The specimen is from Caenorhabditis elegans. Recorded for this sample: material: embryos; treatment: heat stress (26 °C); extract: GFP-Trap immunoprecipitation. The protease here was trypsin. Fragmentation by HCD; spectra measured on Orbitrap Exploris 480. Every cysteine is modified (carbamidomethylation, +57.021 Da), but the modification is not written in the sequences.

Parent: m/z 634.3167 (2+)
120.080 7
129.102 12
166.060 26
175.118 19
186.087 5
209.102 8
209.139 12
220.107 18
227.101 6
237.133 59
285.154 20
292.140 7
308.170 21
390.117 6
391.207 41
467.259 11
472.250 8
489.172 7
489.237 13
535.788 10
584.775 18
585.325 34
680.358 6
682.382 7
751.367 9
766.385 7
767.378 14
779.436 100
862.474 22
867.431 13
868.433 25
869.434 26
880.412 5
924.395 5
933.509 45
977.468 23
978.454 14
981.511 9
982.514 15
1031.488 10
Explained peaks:
mz,ion
175.118,y1
209.102,internal-HA
209.139,a2
237.133,b2
308.170,b3
390.117,internal-HAT[+79.9663]
391.207,b4-98
467.259,y9-98^2
472.250,y4
535.788,y10-98^2
584.775,y10^2
682.382,y6
779.436,y7
862.474,y8-98
933.509,y9-98
1031.488,y9
Matches:
1. VHAT[+79.9663]PPLPAER	90%
Modifications: phosphorylation on T4; Error: +5.2 ppm; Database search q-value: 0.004; Protein: ANK_REP_REGION domain-containing protein (CELE_T07C4.3, A0A8S4SL88); Residues: 318-328; Observed mass: 1266.619 Da; Residues whose order the peaks leave open: P6-L7, P8-E10